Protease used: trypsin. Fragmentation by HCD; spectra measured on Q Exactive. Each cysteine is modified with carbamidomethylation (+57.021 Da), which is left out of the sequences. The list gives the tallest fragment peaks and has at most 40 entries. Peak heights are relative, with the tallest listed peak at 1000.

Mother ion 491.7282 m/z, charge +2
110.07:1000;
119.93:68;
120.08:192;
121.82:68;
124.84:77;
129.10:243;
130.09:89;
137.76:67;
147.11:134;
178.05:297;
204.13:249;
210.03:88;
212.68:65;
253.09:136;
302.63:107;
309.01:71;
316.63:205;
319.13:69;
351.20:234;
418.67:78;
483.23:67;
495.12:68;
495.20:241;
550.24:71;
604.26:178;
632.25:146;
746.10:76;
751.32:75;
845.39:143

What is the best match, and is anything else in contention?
{"HDNQHFGK": "firm, 99%"}

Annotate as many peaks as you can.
{"110.07": "imm(H)", "120.08": "imm(F)", "129.10": "y1-H2O+", "130.09": "y1-NH3+", "147.11": "y1+", "204.13": "y2+", "253.09": "b2+", "316.63": "b5++", "351.20": "y3+", "418.67": "b7++", "495.20": "b4+", "604.26": "a5+", "632.25": "b5+", "845.39": "y7+"}

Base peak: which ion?
You are looking at imm(H) at m/z 110.07, which corresponds to the immonium ion of histidine.

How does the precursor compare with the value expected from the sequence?
The theoretical m/z is 491.7281, which gives an error of +0.2 ppm.

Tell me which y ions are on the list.
y1, y2, y3 and y7.

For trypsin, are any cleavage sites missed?
Missed cleavages: none.